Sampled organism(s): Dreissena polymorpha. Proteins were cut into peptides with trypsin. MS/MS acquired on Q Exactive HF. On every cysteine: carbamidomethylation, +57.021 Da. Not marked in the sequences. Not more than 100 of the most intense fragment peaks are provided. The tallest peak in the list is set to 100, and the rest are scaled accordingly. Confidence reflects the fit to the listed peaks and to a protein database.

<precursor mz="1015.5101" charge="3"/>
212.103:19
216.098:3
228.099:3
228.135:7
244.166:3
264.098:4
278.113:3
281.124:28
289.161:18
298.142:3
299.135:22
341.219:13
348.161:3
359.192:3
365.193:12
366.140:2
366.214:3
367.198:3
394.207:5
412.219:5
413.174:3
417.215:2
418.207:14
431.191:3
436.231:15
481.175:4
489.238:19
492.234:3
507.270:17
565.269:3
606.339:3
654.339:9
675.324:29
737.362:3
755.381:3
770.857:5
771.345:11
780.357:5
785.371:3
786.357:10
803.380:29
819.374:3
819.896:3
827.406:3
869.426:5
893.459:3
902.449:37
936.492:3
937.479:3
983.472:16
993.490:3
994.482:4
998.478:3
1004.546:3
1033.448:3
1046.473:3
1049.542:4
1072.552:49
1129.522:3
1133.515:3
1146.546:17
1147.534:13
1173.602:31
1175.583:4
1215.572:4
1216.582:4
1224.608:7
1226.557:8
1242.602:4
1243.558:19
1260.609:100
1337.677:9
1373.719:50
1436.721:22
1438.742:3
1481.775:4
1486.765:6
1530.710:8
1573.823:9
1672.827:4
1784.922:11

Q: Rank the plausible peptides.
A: NLHAAFTNNYNPNSILSTGIVQWAENR [strong, 90%]

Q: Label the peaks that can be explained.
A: 212.103 = internal-NP, 216.098 = internal-TN, 228.135 = b2, 278.113 = internal-NY, 281.124 = internal-PNS-H2O, 289.161 = y2, 299.135 = internal-PNS, 341.219 = internal-IVQ, 348.161 = b3-NH3, 359.192 = internal-LSTG, 365.193 = b3, 412.219 = internal-PNSI, 418.207 = y3, 436.231 = b4, 489.238 = y4, 492.234 = b9++, 507.270 = b5, 654.339 = b6, 675.324 = y5, 737.362 = b7-H2O, 755.381 = b7, 770.857 = b14-H2O++, 771.345 = b14-NH3++, 785.371 = y6-H2O, 786.357 = y6-NH3, 803.380 = y6, 827.406 = b15-H2O++, 869.426 = b8, 902.449 = y7, 983.472 = b9, 1072.552 = y9, 1129.522 = b10-NH3, 1146.546 = b10, 1173.602 = y10, 1242.602 = y11-H2O, 1243.558 = b11-NH3, 1260.609 = y11, 1373.719 = y12, 1573.823 = y14, 1784.922 = y16

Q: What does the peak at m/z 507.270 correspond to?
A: The peak at m/z 507.270 comes from b5, that is, the first 5 residues (NLHAA), charge 1+.

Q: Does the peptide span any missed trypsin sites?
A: Zero.

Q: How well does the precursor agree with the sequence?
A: From the calculated m/z, 1015.5040, an error of +6.1 ppm follows.

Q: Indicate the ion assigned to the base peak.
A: Assignment for m/z 1260.609: y11, i.e. the last 11 residues (STGIVQWAENR), charge 1+.